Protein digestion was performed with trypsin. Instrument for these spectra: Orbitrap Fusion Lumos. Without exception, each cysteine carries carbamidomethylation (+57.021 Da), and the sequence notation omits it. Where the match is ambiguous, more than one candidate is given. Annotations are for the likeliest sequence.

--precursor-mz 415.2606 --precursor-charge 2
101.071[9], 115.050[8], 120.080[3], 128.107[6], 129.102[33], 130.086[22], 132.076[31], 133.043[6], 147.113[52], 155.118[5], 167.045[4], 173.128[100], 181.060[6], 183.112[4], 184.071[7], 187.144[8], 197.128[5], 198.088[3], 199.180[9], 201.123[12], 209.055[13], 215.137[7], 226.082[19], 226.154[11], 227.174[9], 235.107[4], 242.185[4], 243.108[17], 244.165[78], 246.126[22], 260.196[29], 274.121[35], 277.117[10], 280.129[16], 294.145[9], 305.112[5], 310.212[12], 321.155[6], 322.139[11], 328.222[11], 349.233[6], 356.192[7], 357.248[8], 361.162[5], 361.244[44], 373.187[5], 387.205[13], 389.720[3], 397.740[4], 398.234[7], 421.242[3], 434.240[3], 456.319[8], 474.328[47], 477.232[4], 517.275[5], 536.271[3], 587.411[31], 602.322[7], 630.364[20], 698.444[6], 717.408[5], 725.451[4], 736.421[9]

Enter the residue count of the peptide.
Residues: 7.

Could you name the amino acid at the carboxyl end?
It is lysine (K).

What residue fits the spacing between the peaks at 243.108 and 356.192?
Between the peaks lies a gap of 113.084, matching leucine or isoleucine (L/I), for which the residue mass is 113.084.

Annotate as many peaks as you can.
| m/z | ion |
|---|---|
| 101.071 | Q immonium |
| 129.102 | y(1)-H2O |
| 130.086 | y(1)-NH3 |
| 147.113 | y(1) |
| 226.082 | b(2)-NH3 |
| 242.185 | y(2)-H2O |
| 243.108 | b(2) |
| 260.196 | y(2) |
| 310.212 | internal LLT-H2O |
| 328.222 | internal LLT |
| 349.233 | y(6)-H2O 2+ |
| 356.192 | b(3) |
| 361.244 | y(3) |
| 456.319 | y(4)-H2O |
| 474.328 | y(4) |
| 587.411 | y(5) |
| 698.444 | y(6)-NH3 |

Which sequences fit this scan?
NQLLTLK
Probability: 0.99

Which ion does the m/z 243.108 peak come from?
The identity of the m/z 243.108 peak is b(2): the first 2 residues (NQ), charge 1+.